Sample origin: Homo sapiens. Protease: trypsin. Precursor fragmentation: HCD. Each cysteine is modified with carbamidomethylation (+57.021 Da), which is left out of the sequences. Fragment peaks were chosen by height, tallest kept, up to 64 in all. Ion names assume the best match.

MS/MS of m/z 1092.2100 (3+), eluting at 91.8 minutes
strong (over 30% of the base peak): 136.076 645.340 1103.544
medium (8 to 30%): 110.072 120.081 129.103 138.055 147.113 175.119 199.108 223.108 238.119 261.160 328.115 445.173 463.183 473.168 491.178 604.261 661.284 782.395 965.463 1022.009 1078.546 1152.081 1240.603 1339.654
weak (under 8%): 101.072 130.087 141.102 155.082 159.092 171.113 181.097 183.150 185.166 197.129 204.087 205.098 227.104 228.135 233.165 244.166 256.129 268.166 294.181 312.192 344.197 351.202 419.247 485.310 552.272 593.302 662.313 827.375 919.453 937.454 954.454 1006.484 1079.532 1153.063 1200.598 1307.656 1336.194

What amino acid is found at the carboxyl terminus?
R, that is, arginine.

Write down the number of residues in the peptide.
Length: 29 residues.

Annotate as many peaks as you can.
| m/z | ion |
|---|---|
| 175.12 | y1 +R |
| 419.25 | y3 +IM |
| 645.34 | y5 +PE |
| 782.40 | y6 +H |
| 919.45 | y7 +H |
| 1006.48 | y8 +S |
| 1103.54 | y9 +P |
| 552.27 | y9^2+ |
| 1240.60 | y10 +H |
| 1339.65 | y11 +V |
| 965.46 | y17^2+ |
| 1022.01 | y18^2+ +L |
| 1078.55 | y19^2+ +L |
| 1152.08 | y20^2+ +F |
| 1307.66 | y23^2+ +PTL |
| 1336.19 | y24^2+ +G |
| 328.12 | b3 +[-17.0265]-QES |
| 491.18 | b4 +Y |
| 604.26 | b5 +L |
| 661.28 | b6 +G |
| 473.17 | b4-18 |
| 954.45 | b9-18 |
| 463.18 | a4 |
| 155.08 | GP internal |
| 171.11 | LG internal |
| 181.10 | PT-18 internal |
| 199.11 | PT internal |
| 227.10 | PE internal |
| 228.14 | LGG internal |
| 233.17 | LF-28 internal |
| 238.12 | GPT-18 internal |
| 256.13 | GPT internal |
| 261.16 | LF internal |
| 268.17 | LGP internal |
| 294.18 | PTL-18 internal |
| 312.19 | PTL internal |
| 101.07 | imm(Q) |
| 110.07 | imm(H) |
| 120.08 | imm(F) |
| 136.08 | imm(Y) |

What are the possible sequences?
[-17.0265]-QESYLGPTLFLLGGNSQFVHPSHHPEIMR
Estimated confidence: secure, 99%

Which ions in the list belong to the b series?
b3, b4, b5 and b6.